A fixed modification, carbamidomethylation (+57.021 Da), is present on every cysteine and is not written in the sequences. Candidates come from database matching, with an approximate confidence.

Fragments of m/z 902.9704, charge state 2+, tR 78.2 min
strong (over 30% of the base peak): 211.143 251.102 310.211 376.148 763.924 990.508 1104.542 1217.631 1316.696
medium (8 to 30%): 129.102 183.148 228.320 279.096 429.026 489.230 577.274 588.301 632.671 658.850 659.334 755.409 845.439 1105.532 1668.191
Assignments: 577.274: y5 | 990.508: y9 | 1104.542: y10 | 1217.631: y11 | 1316.696: y12 | 658.850: y12^2 | 763.924: y14^2 | 845.439: y15^2 | 279.096: b2 | 376.148: b3 | 489.230: b4 | 588.301: b5 | 129.102: y1-18 | 755.409: y14-17^2 | 251.102: a2 | 183.148: PL-28 internal | 211.143: PL internal | 310.211: PLV internal
Sequence: DYPLVINGEKVETEAK (confidence 90%)
Modifications: none
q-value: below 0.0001
Protein: 1-pyrroline-5-carboxylate dehydrogenase (rocA, A0ABM5M4L2)
Protein's organism: Bacillus atrophaeus
Precursor neutral mass: 1803.926 Da

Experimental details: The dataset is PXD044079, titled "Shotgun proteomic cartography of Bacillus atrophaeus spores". The sample was taken from Bacillus atrophaeus ATCC 9372. Sample details: strain: ATCC 9372; material: spores; extract: SDS-PAGE single band, trypsin digest. Digestion was done with trypsin. The peptides were measured on Q Exactive HF.